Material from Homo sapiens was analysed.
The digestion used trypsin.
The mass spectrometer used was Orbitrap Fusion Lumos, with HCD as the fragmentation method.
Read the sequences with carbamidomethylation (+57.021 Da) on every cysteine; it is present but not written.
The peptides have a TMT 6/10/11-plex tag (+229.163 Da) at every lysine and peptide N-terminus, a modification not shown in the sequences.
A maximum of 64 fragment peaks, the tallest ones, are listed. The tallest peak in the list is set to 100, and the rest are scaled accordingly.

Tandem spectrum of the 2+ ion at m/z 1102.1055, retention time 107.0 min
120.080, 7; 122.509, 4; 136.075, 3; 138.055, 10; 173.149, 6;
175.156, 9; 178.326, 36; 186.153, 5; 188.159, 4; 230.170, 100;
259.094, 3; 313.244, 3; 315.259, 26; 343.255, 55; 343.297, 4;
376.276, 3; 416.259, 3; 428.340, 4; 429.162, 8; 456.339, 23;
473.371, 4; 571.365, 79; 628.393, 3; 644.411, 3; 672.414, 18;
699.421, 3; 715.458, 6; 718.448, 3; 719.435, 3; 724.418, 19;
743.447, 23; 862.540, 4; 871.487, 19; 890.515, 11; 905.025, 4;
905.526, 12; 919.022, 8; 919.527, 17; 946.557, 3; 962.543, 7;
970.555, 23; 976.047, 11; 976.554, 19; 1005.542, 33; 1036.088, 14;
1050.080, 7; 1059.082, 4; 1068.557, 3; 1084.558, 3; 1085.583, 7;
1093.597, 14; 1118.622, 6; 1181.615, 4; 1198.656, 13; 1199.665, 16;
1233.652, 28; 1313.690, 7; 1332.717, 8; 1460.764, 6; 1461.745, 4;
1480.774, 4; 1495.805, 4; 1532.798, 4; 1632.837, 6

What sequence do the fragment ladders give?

The precursor, m/z 1102.1055 with charge state 2+, has neutral mass 2202.196 Da.

With water plus a proton (19.018) as the starting point, the y ladder from the C-terminus reads:
y? 724.418: +705.400 = a gap that this step does not resolve
y? 871.487: +147.069 = F
y? 970.555: +99.068 = V
y? 1085.583: +115.028 = D
y? 1198.656: +113.073 = L/I
y? 1313.690: +115.034 = D
y? 1460.764: +147.074 = F
y? 1632.837: +172.073 = possibly A + T (order not shown)
The whole peptide (MH+) lies 570.37 above the last y ion, matching a gap that this step does not resolve

b ions: N-terminus first, starting mass one proton (1.007):
b1 343.255: +342.248 = L/I with the terminal +229.16
b2 456.339: +113.084 = L/I
b3 571.365: +115.026 = D
b4 672.414: +101.049 = T
b5 743.447: +71.033 = A
b6 890.515: +147.068 = F
b7 1005.542: +115.027 = D
b8 1118.622: +113.080 = L/I
b9 1233.652: +115.030 = D
b10 1332.717: +99.065 = V

The steps fix LLDTAFDLDVF(705.400 Da), where a mass stands for residues that they leave open. Any L could be I.

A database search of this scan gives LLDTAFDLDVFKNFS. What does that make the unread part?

- K(tmt)NFS: calculated 705.401, observed 705.400
The whole peptide comes to 2202.198 Da, against 2202.196 measured.

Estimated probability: 0.99
Matched peaks: F immonium = 120.080 | tag ion = 230.170 | a1 = 315.259 | b1 = 343.255 | a2 = 428.340 | b2 = 456.339 | b3 = 571.365 | b4 = 672.414 | a5 = 715.458 | y4 = 724.418 | b5 = 743.447 | y5 = 871.487 | b6 = 890.515 | b12(2+) = 919.022 | b12(2+) M+1 = 919.527 | y6 = 970.555 | b13(2+) = 976.047 | b13(2+) M+1 = 976.554 | b7 = 1005.542 | y7-17 = 1068.557 | y7 = 1085.583 | prec-17(2+) = 1093.597 | b8 = 1118.622 | y8 = 1198.656 | y8 M+1 = 1199.665 | b9 = 1233.652 | y9 = 1313.690 | b10 = 1332.717 | y10 = 1460.764 | y12 = 1632.837